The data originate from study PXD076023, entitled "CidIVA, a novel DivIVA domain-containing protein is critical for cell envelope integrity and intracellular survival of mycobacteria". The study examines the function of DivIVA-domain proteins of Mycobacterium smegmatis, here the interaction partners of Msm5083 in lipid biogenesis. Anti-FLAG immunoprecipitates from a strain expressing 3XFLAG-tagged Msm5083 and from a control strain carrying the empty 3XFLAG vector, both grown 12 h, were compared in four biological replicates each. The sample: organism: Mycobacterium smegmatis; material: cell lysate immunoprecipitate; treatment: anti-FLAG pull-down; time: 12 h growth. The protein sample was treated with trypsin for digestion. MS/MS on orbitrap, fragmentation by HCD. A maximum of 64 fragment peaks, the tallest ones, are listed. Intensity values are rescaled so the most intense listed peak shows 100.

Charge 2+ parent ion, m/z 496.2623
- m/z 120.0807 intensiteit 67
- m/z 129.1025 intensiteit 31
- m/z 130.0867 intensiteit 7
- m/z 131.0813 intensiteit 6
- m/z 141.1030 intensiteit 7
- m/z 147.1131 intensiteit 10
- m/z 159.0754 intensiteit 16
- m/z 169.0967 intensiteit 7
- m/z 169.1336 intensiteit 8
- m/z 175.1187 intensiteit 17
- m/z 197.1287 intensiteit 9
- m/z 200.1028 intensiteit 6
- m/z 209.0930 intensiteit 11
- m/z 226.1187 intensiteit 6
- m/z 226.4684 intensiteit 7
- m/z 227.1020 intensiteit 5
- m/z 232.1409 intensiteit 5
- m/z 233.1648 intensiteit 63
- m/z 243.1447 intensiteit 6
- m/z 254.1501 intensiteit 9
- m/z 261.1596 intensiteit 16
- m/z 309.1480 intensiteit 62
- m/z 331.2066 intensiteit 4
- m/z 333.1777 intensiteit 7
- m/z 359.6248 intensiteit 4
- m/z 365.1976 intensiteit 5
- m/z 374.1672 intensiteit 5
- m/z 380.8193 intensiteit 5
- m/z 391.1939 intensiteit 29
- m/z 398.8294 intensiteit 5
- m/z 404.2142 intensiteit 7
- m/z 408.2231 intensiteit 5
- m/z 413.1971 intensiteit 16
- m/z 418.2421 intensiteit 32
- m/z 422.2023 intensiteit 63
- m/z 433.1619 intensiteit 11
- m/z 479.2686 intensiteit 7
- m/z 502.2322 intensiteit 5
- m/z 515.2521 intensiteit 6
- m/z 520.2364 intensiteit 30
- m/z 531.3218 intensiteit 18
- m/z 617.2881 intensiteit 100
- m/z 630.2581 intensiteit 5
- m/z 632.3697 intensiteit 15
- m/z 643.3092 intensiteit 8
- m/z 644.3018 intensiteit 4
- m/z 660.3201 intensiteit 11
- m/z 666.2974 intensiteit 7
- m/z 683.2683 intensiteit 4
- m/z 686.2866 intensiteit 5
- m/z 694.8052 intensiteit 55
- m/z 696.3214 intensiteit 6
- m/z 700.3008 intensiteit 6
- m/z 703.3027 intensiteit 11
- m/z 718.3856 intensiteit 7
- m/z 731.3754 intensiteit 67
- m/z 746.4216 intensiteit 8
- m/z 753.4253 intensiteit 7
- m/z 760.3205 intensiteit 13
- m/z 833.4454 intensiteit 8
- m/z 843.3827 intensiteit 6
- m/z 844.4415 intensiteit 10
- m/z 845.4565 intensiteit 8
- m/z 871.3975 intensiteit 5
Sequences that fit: {"TGSNTISVGR": 0.90}
Modifications: none | Theoretical neutral mass: 990.5094 Da | Precursor mass error: +0.6 ppm | Order taken from the database: T1-G2
Identified fragments:
a2 131.0813
b2 159.0754
y1 175.1187
y2 232.1409
y3 331.2066
y7-NH3 2+ 365.1976
y8-H2O 2+ 408.2231
y4 418.2421
y5 531.3218
y6 632.3697
b7-H2O 643.3092
y7 746.4216
y8 833.4454